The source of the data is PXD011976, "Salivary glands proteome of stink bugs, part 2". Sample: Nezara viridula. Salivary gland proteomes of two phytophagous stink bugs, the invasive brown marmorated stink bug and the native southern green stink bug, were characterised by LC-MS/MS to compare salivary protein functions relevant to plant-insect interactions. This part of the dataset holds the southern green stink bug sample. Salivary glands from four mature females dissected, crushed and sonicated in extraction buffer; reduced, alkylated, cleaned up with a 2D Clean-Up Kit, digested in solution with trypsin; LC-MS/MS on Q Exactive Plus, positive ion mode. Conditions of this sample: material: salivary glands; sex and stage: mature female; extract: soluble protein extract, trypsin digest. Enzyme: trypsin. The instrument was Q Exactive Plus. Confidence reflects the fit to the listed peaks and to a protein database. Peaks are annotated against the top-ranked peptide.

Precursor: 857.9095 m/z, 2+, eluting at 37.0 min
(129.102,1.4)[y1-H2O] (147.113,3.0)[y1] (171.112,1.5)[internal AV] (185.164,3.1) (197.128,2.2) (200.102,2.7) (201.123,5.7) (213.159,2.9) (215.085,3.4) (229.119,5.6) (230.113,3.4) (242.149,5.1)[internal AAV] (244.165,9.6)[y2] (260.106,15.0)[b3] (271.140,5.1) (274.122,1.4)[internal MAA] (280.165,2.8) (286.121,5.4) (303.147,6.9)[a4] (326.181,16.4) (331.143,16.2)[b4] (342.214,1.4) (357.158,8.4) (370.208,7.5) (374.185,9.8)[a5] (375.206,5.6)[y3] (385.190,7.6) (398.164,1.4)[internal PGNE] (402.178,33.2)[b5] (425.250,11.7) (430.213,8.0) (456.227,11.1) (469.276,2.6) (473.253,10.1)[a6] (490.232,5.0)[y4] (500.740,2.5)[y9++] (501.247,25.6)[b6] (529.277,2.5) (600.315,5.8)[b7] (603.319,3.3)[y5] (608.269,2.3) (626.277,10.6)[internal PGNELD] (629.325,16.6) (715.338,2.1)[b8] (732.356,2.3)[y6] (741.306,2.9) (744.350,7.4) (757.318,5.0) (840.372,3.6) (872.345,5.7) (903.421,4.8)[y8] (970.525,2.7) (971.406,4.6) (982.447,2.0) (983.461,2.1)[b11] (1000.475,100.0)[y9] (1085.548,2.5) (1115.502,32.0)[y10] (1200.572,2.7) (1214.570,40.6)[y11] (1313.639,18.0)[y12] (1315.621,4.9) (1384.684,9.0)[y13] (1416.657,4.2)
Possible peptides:
* AGMAAVVDPGNELDMPK (0.99)
Mods: none; Molecular formula: C72H119N19O25S2; Calculated mass: 1713.8066 Da; Error: -1.3 ppm; Bonds covered: 13 of 16; Species: Nezara viridula; Order not fixed by the main ion series: A1-M3, G10-N11
Probable second peptide in the scan: DLATDDDIIDPVEER (2+, m/z 858.40): b2 229.12, y5 629.33, y6 744.35, y8 970.53, y9 1085.55, y10 1200.57